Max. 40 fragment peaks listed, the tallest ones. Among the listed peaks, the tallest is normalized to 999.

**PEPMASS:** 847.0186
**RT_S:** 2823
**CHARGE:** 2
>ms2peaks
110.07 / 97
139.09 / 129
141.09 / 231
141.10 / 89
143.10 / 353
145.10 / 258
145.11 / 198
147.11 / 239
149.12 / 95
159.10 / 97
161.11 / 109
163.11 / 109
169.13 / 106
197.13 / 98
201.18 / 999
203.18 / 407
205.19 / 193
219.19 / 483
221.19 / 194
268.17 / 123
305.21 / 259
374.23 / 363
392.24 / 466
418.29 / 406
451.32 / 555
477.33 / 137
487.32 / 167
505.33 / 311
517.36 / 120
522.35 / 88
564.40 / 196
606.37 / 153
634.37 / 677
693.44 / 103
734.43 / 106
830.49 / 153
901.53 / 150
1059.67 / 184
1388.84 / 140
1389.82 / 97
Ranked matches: {"[+304.2054]-SLEPVAVELK[+304.2054]": "99%"}
Modifications: an iTRAQ 8-plex tag on the N-terminus and an iTRAQ 8-plex tag on K10 | Molecular formula: C63[13C]14H133N17[15N]2O22 | Mass error: -3.3 ppm | Bond coverage: 8 of 9 | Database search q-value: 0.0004 | Protein: Phosphoglycerate kinase 1 (PGK1, P00558) | Taxon: Homo sapiens | Observed mass: 1692.023 Da | Peptide ends: one end was not made by the enzyme
Peaks accounted for: 451.32 y(1) +K[+304.2054] | 564.40 y(2) +L | 693.44 y(3) +E | 1059.67 y(7) | 392.24 b(1) +[+304.2054]-S | 505.33 b(2) +L | 634.37 b(3) +E | 830.49 b(5) +PV | 901.53 b(6) +A | 487.32 b(2)-H2O | 477.33 a(2) | 606.37 a(3) | 268.17 int(PVA) | 305.21 tag ion

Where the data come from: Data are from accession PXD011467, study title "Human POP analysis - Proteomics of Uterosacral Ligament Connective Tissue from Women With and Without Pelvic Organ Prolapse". The specimen is from Homo sapiens. The peptides result from digestion with trypsin. Mass spectrometer: Q Exactive.